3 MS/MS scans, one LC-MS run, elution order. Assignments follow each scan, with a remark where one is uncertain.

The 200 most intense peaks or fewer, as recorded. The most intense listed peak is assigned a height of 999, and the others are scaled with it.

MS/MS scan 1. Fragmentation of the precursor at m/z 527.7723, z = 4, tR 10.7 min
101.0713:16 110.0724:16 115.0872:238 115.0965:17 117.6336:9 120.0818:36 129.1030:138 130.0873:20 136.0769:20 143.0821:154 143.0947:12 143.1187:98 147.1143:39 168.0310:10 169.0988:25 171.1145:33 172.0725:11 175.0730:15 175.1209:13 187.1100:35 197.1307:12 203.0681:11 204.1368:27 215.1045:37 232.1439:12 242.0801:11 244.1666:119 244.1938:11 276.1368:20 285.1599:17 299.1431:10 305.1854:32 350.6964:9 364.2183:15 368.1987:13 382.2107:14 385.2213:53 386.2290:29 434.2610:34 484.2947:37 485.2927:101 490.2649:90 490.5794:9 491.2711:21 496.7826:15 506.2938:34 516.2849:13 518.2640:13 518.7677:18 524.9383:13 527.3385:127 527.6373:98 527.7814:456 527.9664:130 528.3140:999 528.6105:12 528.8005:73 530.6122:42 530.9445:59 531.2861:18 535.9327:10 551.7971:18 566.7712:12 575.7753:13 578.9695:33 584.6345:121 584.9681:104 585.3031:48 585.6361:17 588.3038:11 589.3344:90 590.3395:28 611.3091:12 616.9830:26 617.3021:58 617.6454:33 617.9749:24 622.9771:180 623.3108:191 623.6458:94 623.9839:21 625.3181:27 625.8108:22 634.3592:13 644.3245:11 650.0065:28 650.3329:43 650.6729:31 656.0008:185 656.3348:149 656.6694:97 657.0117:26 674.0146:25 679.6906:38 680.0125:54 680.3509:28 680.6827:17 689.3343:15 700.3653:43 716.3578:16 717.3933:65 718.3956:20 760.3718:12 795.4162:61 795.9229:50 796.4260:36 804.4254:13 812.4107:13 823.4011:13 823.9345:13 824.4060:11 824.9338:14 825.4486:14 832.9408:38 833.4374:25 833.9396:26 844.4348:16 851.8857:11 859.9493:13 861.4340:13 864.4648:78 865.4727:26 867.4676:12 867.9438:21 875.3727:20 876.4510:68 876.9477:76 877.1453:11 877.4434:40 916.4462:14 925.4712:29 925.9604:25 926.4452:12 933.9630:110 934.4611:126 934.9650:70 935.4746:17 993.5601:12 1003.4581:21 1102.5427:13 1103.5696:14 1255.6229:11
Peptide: AAVDSGW(ox)REQKFQVGQTGK - 0.70
Peaks accounted for: a2 at 115.0872; y16³⁺+i at 623.3108; y17³⁺ at 656.0008; y16³⁺ at 622.9771; b2 at 143.0821; y17³⁺+i at 656.3348; y1-H2O at 129.1030; y16²⁺+i at 934.4611; y15³⁺ at 584.6345; y16²⁺ at 933.9630; y15³⁺+i at 584.9681; internal AV-CO at 143.1187; y17³⁺+2i at 656.6694; y16³⁺+2i at 623.6458; y5 at 490.2649; y6 at 589.3344; y8 at 864.4648; y15²⁺+i at 876.9477; y16²⁺+2i at 934.9650; y15²⁺ at 876.4510; y7 at 717.3933; y13-H2O²⁺ at 795.4162; y13-H2O²⁺+i at 795.9229; y15³⁺+2i at 585.3031; y7-NH3 at 700.3653; y15²⁺+2i at 877.4434; y1 at 147.1143; y14²⁺ at 832.9408; internal VD at 215.1045; immonium F at 120.0818; y13-H2O²⁺+2i at 796.4260; y2-NH3 at 187.1100; internal AV at 171.1145; y3 at 305.1854; y6+i at 590.3395; y2 at 204.1368; y14²⁺+2i at 833.9396; y8+i at 865.4727; y14²⁺+i at 833.4374; y5+i at 491.2711; y16³⁺+3i at 623.9839; y15-NH3²⁺ at 867.9438; y7+i at 718.3956; y1-NH3 at 130.0873; internal FQ at 276.1368; internal QVG at 285.1599; y15³⁺+3i at 585.6361; y16²⁺+3i at 935.4746; immonium Q at 101.0713; internal DS-CO at 175.0730; y9²⁺ at 496.7826; y13²⁺ at 804.4254; y14-H2O²⁺ at 823.9345; b13²⁺ at 760.3718; internal DS at 203.0681

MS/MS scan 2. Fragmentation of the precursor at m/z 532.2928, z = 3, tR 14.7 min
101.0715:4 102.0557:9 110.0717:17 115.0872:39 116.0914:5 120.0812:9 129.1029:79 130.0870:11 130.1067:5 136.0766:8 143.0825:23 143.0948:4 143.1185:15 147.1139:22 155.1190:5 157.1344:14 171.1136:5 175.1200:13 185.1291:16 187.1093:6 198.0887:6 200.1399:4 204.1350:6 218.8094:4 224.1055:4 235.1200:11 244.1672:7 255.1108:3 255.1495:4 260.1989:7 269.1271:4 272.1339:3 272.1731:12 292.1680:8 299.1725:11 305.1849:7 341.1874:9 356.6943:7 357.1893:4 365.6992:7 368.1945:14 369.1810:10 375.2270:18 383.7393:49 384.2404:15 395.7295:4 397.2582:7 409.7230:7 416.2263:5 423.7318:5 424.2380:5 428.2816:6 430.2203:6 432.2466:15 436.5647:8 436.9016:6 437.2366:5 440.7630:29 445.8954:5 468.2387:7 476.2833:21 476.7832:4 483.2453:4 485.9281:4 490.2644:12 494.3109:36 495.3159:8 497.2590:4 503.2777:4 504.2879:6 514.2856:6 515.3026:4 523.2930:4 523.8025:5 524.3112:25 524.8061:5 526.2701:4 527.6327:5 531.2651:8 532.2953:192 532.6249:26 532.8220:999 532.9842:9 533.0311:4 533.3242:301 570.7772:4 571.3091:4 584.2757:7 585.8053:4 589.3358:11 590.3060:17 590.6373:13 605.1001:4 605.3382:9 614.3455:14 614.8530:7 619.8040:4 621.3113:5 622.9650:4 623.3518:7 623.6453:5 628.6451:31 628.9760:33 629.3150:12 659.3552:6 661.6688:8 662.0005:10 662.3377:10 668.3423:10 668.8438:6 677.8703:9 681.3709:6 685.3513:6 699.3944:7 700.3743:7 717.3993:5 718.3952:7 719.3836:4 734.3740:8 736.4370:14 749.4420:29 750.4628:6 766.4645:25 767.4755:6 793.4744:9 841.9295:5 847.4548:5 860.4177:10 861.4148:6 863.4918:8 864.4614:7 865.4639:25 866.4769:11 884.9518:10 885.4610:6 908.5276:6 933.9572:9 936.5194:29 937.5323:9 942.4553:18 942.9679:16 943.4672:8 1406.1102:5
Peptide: QS(-h2o)AVYKAEIEPHLK - 0.80
Peaks accounted for: parent³⁺ at 532.2953; y1-H2O at 129.1029; y4 at 494.3109; y8 at 936.5194; parent³⁺+i at 532.6249; y1 at 147.1139; immonium H at 110.0717; y10²⁺ at 614.3455; b4 at 368.1945; y6 at 736.4370; y1-NH3 at 130.0870; b12²⁺ at 668.3423; y5-H2O at 605.3382; immonium E at 102.0557; immonium Y at 136.0766; y4+i at 495.3159; b7²⁺ at 365.6992; y10²⁺+i at 614.8530; y2 at 260.1989; y3 at 397.2582; y5 at 623.3518; y12²⁺ at 699.3944; b7-H2O²⁺ at 356.6943; b2 at 198.0887; b12²⁺+i at 668.8438; b6 at 659.3552; b8²⁺ at 430.2203; y7-H2O²⁺ at 424.2380; y1-H2O+i at 130.1067; y9-H2O²⁺ at 523.8025; b3 at 269.1271; b7-NH3²⁺ at 357.1893; a1 at 101.0715

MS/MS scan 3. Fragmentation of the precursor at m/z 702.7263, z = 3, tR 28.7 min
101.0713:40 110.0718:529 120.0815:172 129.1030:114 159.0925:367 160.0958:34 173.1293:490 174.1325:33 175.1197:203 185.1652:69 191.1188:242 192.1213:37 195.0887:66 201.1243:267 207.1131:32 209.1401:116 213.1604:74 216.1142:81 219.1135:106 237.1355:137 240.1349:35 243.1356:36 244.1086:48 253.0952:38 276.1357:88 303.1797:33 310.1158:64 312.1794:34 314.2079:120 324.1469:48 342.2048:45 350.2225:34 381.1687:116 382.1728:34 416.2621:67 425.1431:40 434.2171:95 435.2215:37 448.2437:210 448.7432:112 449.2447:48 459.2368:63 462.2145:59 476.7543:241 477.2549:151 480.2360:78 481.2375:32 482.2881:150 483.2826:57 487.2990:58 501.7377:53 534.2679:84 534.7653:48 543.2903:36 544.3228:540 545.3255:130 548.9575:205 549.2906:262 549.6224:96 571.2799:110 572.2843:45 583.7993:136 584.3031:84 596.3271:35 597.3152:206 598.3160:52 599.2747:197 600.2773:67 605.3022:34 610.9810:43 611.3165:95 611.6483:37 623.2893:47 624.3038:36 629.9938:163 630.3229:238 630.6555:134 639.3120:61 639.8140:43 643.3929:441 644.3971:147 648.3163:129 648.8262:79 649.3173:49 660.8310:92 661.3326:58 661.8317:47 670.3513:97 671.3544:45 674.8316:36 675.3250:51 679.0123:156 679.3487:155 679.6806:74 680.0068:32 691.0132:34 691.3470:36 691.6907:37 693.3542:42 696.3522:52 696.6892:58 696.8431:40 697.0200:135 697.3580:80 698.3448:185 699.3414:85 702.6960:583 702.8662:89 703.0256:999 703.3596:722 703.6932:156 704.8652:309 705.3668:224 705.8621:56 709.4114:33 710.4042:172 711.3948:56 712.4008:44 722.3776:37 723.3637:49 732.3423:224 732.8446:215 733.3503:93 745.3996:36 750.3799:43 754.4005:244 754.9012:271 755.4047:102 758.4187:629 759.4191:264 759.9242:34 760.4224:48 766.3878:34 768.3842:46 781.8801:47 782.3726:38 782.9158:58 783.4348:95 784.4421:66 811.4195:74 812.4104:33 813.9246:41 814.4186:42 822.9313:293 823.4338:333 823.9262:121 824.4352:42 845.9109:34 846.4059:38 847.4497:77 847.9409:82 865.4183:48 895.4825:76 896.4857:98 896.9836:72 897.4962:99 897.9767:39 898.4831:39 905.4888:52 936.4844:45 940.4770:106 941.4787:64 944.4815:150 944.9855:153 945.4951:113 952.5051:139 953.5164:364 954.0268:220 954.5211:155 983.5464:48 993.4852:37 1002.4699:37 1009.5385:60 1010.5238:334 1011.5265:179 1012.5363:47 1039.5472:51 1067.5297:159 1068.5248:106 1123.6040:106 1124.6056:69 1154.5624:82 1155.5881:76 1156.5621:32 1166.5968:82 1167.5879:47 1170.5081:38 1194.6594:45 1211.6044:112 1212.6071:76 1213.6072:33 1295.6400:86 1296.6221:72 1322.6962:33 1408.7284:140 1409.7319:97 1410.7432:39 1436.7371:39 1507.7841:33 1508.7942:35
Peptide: TVLVEKNQALGGWLN(deam)GLHR - 0.99
Elemental formula: C94H152N28O27
Protein match: CoB--CoM heterodisulfide reductase 1 iron-sulfur subunit A (DEACI_0457, A0A8S0W1S7)
Peaks accounted for: immonium H at 110.0718; a2 at 173.1293; immonium W at 159.0925; y17²⁺ at 953.5164; y9 at 1010.5238; b2 at 201.1243; b8-NH3²⁺ at 448.2437; y5 at 597.3152; y1 at 175.1197; y9+i at 1011.5265; y6 at 710.4042; y4 at 482.2881; b3 at 314.2079; b8-NH3²⁺+i at 448.7432; y10 at 1123.6040; y7+i at 897.4962; y7 at 896.4857; y15²⁺ at 847.4497; b8-NH3 at 895.4825; y10+i at 1124.6056; y14²⁺ at 782.9158; b9-H2O²⁺ at 483.2826; y5+i at 598.3160; b9 at 983.5464; b8-NH3²⁺+2i at 449.2447; y9+2i at 1012.5363; y11 at 1194.6594; y8-NH3 at 936.4844; internal LVE at 342.2048; y6-NH3 at 693.3542; immonium Q at 101.0713; y13 at 1436.7371; y9-NH3 at 993.4852; y2 at 312.1794; immonium W+i at 160.0958; y12 at 1322.6962; a2+i at 174.1325

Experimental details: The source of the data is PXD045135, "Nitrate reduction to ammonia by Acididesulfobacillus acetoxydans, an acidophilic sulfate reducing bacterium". The specimen is from Acididesulfobacillus acetoxydans. Peptides were produced with trypsin as the protease. MS instrument: Orbitrap Exploris 480 | fragmentation: HCD.